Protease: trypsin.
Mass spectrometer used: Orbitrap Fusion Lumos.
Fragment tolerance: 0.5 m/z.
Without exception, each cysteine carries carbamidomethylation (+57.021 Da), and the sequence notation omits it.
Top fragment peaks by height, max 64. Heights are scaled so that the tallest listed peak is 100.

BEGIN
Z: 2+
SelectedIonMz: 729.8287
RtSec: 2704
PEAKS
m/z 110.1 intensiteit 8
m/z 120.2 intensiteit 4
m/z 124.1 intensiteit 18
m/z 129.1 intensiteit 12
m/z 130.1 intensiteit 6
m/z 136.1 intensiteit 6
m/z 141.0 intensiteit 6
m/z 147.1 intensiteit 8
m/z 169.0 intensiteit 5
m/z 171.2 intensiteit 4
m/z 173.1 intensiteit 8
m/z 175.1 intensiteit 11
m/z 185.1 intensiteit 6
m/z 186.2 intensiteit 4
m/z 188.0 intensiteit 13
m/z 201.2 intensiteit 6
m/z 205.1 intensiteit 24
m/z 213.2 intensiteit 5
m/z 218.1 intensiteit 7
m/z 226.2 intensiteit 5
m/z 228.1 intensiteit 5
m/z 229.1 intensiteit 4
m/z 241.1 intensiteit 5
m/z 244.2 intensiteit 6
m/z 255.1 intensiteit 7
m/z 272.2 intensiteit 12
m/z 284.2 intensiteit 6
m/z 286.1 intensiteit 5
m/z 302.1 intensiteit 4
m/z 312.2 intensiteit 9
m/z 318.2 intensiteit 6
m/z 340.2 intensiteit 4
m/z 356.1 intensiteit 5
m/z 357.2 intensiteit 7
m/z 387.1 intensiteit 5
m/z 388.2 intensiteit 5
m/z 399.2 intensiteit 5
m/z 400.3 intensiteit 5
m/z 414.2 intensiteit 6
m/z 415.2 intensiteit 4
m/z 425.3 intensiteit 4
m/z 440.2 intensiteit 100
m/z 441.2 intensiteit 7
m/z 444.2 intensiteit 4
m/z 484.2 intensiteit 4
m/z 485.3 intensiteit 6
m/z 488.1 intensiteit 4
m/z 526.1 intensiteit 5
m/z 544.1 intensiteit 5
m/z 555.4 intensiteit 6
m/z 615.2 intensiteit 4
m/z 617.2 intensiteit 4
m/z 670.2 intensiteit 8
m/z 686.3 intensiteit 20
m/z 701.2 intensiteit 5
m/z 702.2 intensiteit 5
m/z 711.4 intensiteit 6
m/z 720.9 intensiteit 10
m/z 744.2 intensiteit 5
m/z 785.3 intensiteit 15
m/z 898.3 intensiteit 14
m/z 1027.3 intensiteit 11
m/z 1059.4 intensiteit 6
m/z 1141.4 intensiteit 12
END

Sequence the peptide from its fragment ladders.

Neutral mass 1457.643 Da (precursor m/z 729.8287, 2+).

For the y series, read from the C-terminus and start from water plus a proton (19.018):
y1 175.1: +156.1 = R
y2 272.2: +97.1 = P
y4 440.2: +168.0 = a gap (could be A + P, in either order)
y5 555.4: +115.2 = D
y6 670.2: +114.8 = D
y7 785.3: +115.1 = D
y8 898.3: +113.0 = L/I
y9 1027.3: +129.0 = E
y10 1141.4: +114.1 = N
Whole peptide (MH+) minus the last y ion: 317.3 = a gap (could be M + W, in either order)

b series (read from the N-terminus; start 1.007, a proton):
b2 205.1: +204.1 = a gap (could be F + G, or G + M(+15.99), in either order)
b3 318.2: +113.1 = L/I

Together the steps give [204.1 Da]LNELDDD[168.0 Da]PR, with each open stretch written as its mass. I and L are not distinguished.

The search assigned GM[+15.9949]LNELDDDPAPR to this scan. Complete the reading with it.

204.1 = GM[+15.9949] (calculated 204.057)
168.0 = PA (calculated 168.090)
Calculated mass 1457.646 Da; observed 1457.643 Da.

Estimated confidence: almost certain, 99%
Peak annotations: y1 (175.1), b2-NH3 (188.0), b2 (205.1), y2-NH3 (255.1), y2 (272.2), b3 (318.2), b4-H2O (414.2), y4 (440.2), y4 isotope (441.2), b5-NH3 (544.1), y5 (555.4), y6 (670.2), precursor-H2O++ (720.9), y7 (785.3), y8 (898.3), y9 (1027.3), y10 (1141.4)